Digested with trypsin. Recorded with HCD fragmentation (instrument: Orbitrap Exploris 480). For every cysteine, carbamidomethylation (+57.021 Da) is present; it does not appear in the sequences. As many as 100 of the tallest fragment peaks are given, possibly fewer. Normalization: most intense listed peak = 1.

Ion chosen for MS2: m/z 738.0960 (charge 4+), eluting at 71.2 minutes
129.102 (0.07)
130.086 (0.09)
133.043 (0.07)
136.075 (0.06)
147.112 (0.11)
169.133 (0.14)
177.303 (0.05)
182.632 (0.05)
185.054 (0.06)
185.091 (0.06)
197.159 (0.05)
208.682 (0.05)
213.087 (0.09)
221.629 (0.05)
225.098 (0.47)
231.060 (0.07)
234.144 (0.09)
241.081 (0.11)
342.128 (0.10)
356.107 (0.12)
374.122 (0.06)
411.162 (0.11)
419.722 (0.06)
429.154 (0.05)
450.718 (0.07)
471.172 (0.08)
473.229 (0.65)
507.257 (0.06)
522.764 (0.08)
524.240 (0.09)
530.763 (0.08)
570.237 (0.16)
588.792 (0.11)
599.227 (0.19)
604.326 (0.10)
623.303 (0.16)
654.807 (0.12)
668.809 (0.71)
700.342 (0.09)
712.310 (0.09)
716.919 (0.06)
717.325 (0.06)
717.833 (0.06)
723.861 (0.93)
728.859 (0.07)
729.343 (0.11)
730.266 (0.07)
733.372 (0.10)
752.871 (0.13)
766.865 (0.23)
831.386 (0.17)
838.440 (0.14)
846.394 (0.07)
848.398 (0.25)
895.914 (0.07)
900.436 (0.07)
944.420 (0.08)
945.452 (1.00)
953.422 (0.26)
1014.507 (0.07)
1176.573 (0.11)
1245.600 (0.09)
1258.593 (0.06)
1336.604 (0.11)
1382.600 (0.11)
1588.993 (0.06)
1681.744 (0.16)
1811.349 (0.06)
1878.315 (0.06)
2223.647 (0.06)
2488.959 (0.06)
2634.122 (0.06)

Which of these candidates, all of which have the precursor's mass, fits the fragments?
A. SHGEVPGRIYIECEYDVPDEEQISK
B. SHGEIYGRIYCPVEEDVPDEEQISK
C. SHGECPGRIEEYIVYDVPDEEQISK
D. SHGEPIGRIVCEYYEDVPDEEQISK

Choice B (SHGEIYGRIYCPVEEDVPDEEQISK). Matching the b and y ions to the spectrum gives 12 for A, 23 for B, 12 for C and 13 for D.

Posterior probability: 99%
Peak identities:
| m/z | ion |
|---|---|
| 129.102 | y1-H2O |
| 130.086 | y1-NH3 |
| 133.043 | imm C(cam) |
| 136.075 | imm Y |
| 147.112 | y1 |
| 185.091 | int(PD-CO) |
| 213.087 | int(PD) |
| 225.098 | b2 |
| 234.144 | y2 |
| 342.128 | int(PDE) |
| 411.162 | b4 |
| 450.718 | b8^2+ |
| 471.172 | int(PDEE) |
| 473.229 | y8^2+ |
| 507.257 | b9^2+ |
| 522.764 | y9^2+ |
| 524.240 | b5 |
| 570.237 | int(PVEED) |
| 588.792 | b10^2+ |
| 599.227 | int(PDEEQ) |
| 604.326 | y5 |
| 668.809 | b11^2+ |
| 712.310 | int(PDEEQI) |
| 717.325 | b12^2+ |
| 717.833 | b12^2+ isotope |
| 733.372 | y6 |
| 766.865 | b13^2+ |
| 831.386 | b14^2+ |
| 848.398 | y7 |
| 895.914 | b15^2+ |
| 900.436 | b8 |
| 944.420 | b16-H2O^2+ |
| 945.452 | y8 |
| 953.422 | b16^2+ |
| 1176.573 | b10 |
| 1336.604 | b11 |